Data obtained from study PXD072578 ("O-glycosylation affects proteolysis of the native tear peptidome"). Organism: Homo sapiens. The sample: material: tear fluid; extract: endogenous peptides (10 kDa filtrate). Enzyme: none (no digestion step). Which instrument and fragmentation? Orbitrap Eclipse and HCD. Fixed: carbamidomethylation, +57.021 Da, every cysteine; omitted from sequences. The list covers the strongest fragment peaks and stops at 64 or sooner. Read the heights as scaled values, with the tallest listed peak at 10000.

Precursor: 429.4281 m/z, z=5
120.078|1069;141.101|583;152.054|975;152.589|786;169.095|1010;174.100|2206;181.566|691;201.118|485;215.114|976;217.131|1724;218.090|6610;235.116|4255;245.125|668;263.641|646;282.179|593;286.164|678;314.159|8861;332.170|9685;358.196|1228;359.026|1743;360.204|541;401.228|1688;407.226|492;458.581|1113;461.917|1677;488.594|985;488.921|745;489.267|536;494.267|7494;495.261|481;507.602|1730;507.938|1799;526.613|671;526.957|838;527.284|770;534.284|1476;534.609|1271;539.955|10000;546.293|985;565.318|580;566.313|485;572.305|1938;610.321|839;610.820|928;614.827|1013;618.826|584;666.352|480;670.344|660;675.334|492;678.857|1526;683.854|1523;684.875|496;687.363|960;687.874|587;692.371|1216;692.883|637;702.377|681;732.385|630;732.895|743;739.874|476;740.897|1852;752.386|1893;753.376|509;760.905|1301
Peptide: HPPPPPFQNQQRPPRRGH - almost certain
Formula: C95H143N35O23 | Protein: Proline-rich protein 4 (PRR4, Q16378) | Residues: 82-99 | Neutral mass: 2142.104 Da
Assigned peaks: Imm-F at 120.078, b(4)++ at 215.114, int PF-CO at 217.131, b(2) at 235.116, int PF at 245.125, b(5)++ at 263.641, b(3)-H2O at 314.159, b(3) at 332.170, y(6)++ at 360.204, y(11)+++ at 458.581, y(12)+++ at 507.602, b(13)+++ at 507.938, y(13)+++ at 539.955, y(9)++ at 566.313, y(14)+++ at 572.305, y(10)-NH3++ at 614.827, y(11)-NH3++ at 678.857, y(11)++ at 687.363, y(6)-NH3 at 702.377, b(7)-H2O at 752.386, y(12)++ at 760.905